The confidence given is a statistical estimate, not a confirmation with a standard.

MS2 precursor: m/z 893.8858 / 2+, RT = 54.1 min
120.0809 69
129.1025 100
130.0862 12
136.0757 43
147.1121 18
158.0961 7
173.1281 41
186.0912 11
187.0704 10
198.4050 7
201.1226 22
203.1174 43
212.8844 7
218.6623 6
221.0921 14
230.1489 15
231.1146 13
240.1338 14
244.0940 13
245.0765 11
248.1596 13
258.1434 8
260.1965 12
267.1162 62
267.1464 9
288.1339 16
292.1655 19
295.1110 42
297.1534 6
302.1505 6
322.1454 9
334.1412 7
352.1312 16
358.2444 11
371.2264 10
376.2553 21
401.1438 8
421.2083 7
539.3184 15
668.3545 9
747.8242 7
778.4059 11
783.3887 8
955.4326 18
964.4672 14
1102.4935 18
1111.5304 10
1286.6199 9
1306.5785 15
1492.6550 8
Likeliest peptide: M[Oxidation]FGEGFFGDDEYKTK - 0.99
Modified residues: oxidation on M1; Calculated monoisotopic mass: 1785.7556 Da; Precursor mass error: +0.8 ppm; Matched intensity: 66%; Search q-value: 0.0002; Measured neutral mass: 1785.757 Da; Residues whose order the peaks leave open: M1-F2, G5-F6, G8-D9
Peak assignments:
120.0809 69 immonium F
129.1025 100 y1-H2O
130.0862 12 y1-NH3
136.0757 43 immonium Y
147.1121 18 y1
158.0961 7 none
173.1281 41 none
186.0912 11 none
187.0704 10 GE internal
198.4050 7 none
201.1226 22 none
203.1174 43 none
212.8844 7 none
218.6623 6 none
221.0921 14 none
230.1489 15 y2-H2O
231.1146 13 none
240.1338 14 none
244.0940 13 GEG internal
245.0765 11 DE internal
248.1596 13 y2
258.1434 8 none
260.1965 12 none
267.1162 62 a2
267.1464 9 none
288.1339 16 b3-CH4SO
292.1655 19 YK internal
295.1110 42 b2
297.1534 6 none
302.1505 6 none
322.1454 9 none
334.1412 7 FGE internal
352.1312 16 b3
358.2444 11 y3-H2O
371.2264 10 none
376.2553 21 y3
401.1438 8 none
421.2083 7 EYK internal
539.3184 15 y4
668.3545 9 y5
747.8242 7 none
778.4059 11 none
783.3887 8 y6
955.4326 18 y8
964.4672 14 none
1102.4935 18 y9
1111.5304 10 none
1286.6199 9 none
1306.5785 15 y11
1492.6550 8 y13

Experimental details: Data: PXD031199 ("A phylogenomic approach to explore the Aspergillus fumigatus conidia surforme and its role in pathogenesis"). Sample conditions: material: conidial surface peptides (trypsin shaving); medium: potato dextrose agar. Proteins were subjected to digestion with trypsin. The spectra were recorded on Q Exactive HF.